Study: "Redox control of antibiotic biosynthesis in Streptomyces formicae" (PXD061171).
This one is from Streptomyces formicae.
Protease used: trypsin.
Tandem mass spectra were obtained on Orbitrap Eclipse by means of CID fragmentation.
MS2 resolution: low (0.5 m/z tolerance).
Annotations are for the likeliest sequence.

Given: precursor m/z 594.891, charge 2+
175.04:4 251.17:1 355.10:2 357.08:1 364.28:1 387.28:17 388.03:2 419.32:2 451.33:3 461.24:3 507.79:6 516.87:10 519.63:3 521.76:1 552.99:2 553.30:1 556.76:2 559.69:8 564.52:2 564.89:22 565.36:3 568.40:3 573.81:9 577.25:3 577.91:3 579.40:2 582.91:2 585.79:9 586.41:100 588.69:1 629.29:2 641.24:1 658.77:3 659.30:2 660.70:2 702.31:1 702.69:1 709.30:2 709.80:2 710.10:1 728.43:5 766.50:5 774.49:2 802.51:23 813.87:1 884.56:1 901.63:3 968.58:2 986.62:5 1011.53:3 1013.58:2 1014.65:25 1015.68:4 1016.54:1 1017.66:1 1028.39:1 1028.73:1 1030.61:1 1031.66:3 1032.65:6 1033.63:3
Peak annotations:
175.04  y1 +R
387.28  y3 +VI
728.43  y6 +VIE
461.24  b1 +(tmtpro)-R
802.51  b4 +VIE
901.63  b5 +V
451.33  b5²⁺
1014.65  b6 +I
507.79  b6²⁺
986.62  a6
585.79  parent-H2O²⁺
1015.68  b6 isotope
Sequence: (tmtpro)-RVIEVIR 85%; or anything else 15%
Mods: a TMTpro tag on the N-terminus; Calculated mass: 1187.7675 Da; Share of listed intensity explained: 31%; Bonds covered: 4 of 6; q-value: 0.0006; Protein: LexA repressor (lexA, A0ABY3WJ14); Location: 63-69; Organism: Streptomyces formicae